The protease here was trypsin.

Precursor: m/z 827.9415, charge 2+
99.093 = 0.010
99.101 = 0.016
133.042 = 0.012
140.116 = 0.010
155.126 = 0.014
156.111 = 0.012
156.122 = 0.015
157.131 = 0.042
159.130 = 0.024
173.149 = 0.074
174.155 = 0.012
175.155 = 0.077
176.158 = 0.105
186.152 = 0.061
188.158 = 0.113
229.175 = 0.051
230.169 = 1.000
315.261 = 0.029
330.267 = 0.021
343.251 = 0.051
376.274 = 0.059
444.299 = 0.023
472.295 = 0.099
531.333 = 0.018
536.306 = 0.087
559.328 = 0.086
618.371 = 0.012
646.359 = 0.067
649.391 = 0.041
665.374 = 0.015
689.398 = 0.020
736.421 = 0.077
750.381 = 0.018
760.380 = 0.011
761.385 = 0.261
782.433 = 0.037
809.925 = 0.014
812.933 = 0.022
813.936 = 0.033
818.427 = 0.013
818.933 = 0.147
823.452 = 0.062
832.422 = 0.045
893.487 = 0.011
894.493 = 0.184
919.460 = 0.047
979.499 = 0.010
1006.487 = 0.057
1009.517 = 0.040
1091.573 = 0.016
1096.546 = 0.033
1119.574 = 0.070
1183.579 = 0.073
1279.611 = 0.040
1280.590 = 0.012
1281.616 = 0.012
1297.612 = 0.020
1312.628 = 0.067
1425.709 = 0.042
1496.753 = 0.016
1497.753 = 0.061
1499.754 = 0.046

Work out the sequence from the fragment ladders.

Precursor at m/z 827.9415 and 2+, hence neutral mass 1653.868 Da.

y ladder, read from the C-terminal end, beginning with water plus a proton (19.018):
y1 376.274: +357.256 = K(+229.16)
y2 536.306: +160.032 = C(+57.02)
y3 649.391: +113.085 = L/I
y4 736.421: +87.030 = S
y5 823.452: +87.031 = S
y6 894.493: +71.041 = A
y7 1009.517: +115.024 = D
y8 1096.546: +87.029 = S
y9 1183.579: +87.033 = S
y10 1312.628: +129.049 = E
End of the y ladder to MH+: 342.25 = L/I with the terminal +229.16

From a start of one proton (1.007), the b ions read from the N-terminal end:
b1 343.251: +342.244 = L/I with the terminal +229.16
b2 472.295: +129.044 = E
b3 559.328: +87.033 = S
b4 646.359: +87.031 = S
b5 761.385: +115.026 = D
b6 832.422: +71.037 = A
b7 919.460: +87.038 = S
b8 1006.487: +87.027 = S
b9 1119.574: +113.087 = L/I
b10 1279.611: +160.037 = C(+57.02)
The last b ion falls 357.25 short of MH+ minus water, which corresponds to K(+229.16)

matched_peptide = [TMT6plex]-LESSDASSLC[Carbamidomethyl]K[TMT6plex]; calculated_mass = 1653.865 Da. The ladders do not distinguish L from I.

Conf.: 99%
Peak identities:
- Imm-C(cam), 133.042
- whole tag, 230.169
- a1, 315.261
- b1, 343.251
- y1, 376.274
- a2, 444.299
- b2, 472.295
- a3, 531.333
- y2, 536.306
- b3, 559.328
- b4, 646.359
- y3, 649.391
- y4, 736.421
- b5, 761.385
- p-H2O^2, 818.933
- y5, 823.452
- b6, 832.422
- y6, 894.493
- b7, 919.460
- b8, 1006.487
- y7, 1009.517
- a9, 1091.573
- y8, 1096.546
- b9, 1119.574
- y9, 1183.579
- b10, 1279.611
- y10, 1312.628